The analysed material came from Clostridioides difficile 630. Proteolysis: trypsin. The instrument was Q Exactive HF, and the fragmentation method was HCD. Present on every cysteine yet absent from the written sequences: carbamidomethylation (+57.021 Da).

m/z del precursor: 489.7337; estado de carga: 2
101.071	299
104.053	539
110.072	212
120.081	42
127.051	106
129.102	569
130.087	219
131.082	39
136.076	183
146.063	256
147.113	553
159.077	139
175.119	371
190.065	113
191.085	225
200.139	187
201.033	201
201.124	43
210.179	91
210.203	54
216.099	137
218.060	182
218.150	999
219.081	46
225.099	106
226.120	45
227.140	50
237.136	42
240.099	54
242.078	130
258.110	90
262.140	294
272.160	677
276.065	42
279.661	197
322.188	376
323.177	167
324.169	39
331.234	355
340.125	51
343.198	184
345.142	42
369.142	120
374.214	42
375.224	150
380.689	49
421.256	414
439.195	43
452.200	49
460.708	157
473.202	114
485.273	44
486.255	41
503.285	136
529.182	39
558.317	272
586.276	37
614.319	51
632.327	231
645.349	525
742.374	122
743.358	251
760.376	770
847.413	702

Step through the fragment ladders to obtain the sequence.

The neutral mass calculated from the precursor m/z 489.7337 and charge 2+ is 977.453 Da.

y series read C-terminus first; origin at water plus a proton (19.018):
y1 147.113: +128.095 = K
y2 262.140: +115.027 = D
y3 375.224: +113.084 = L/I
y4 503.285: +128.061 = Q
y5 632.327: +129.042 = E
y6 760.376: +128.049 = Q
y7 847.413: +87.037 = S
From the last y ion to the intact peptide (MH+): 131.05 = M

The peptide in the match is MSQEQIDK, at 977.449 Da by calculation. The ladders do not distinguish L from I.

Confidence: very high, 99%
Annotated peaks: 147.113: y1 | 262.140: y2 | 375.224: y3 | 503.285: y4 | 632.327: y5 | 760.376: y6 | 380.689: y6 2+ | 847.413: y7 | 219.081: b2 | 129.102: y1-H2O | 130.087: y1-NH3 | 485.273: y4-H2O | 486.255: y4-NH3 | 614.319: y5-H2O | 742.374: y6-H2O | 743.358: y6-NH3 | 191.085: a2 | 345.142: int. SQE | 473.202: int. SQEQ | 101.071: Q immonium | 104.053: M immonium